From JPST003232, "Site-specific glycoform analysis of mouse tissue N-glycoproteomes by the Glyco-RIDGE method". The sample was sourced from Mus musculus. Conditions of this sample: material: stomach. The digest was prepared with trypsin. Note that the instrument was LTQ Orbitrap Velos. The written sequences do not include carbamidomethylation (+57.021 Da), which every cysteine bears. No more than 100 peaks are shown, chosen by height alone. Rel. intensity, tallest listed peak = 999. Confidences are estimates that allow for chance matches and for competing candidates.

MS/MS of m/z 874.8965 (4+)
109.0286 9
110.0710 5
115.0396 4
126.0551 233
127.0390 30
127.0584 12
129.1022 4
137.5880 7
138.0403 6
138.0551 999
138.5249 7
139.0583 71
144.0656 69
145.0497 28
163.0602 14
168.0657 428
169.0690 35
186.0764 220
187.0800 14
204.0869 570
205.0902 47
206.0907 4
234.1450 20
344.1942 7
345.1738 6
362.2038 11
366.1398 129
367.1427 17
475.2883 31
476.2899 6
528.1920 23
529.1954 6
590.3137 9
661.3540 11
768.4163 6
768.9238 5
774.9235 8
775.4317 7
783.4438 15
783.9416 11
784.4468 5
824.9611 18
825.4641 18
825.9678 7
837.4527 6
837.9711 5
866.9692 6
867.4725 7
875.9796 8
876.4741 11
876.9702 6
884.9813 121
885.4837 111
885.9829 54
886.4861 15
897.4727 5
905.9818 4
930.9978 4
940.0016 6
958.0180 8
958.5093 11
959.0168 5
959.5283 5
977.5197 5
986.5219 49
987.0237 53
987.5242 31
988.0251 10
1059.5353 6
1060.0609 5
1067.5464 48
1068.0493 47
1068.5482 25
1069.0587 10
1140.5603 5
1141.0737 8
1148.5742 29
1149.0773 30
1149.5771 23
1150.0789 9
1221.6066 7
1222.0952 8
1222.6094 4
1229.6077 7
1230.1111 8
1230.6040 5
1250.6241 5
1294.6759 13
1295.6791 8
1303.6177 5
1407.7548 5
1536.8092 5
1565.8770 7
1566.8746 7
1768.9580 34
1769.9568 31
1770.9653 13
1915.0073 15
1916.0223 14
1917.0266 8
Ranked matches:
1. LHRLN[Glycan:HexNAc4Hex6Fuc1]ASIADLQSK	probable
Modifications: an N-glycan of composition HexNAc4Hex6Fuc1 on N5 | Molecular formula: C141H238N26O75 | Precursor mass error: -1.1 ppm | Bonds covered: 4 of 13 | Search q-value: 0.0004 | Measured neutral mass: 3495.557 Da
Identified fragments: y(1)-H2O (129.10), ox HexNAc fragment (138.06), ox HexNAc fragment 13C (139.06), ox HexNAc fragment (144.07), ox HexNAc-2H2O (168.07), ox HexNAc-2H2O 13C (169.07), ox HexNAc-H2O (186.08), ox HexNAc-H2O 13C (187.08), ox HexNAc (204.09), ox HexNAc 13C (205.09), y(2) (234.15), y(3)-H2O (344.19), y(3) (362.20), ox HexHexNAc (366.14), ox HexHexNAc 13C (367.14), y(4) (475.29), y(4) 13C (476.29), ox Hex2HexNAc (528.19), ox Hex2HexNAc 13C (529.20), y(6) (661.35), Y0^2 (783.44), Y0^2 13C (783.94), Y0^2 13C2 (784.45), Y1^2 (884.98), Y1^2 13C (885.48), Y1^2 13C2 (885.98), Y1^2 13C3 (886.49), Y2^2 (986.52), Y2^2 13C (987.02), Y2^2 13C2 (987.52), Y2^2 13C3 (988.03), Y3^2 (1067.55), Y3^2 13C (1068.05), Y3^2 13C2 (1068.55), Y3^2 13C3 (1069.06), Y4^2 (1148.57), Y4^2 13C (1149.08), Y4^2 13C2 (1149.58), Y4^2 13C3 (1150.08), Y1 (1768.96), Y1 13C (1769.96), Y1 13C2 (1770.97), Y1+Fuc (1915.01), Y1+Fuc 13C (1916.02), Y1+Fuc 13C2 (1917.03)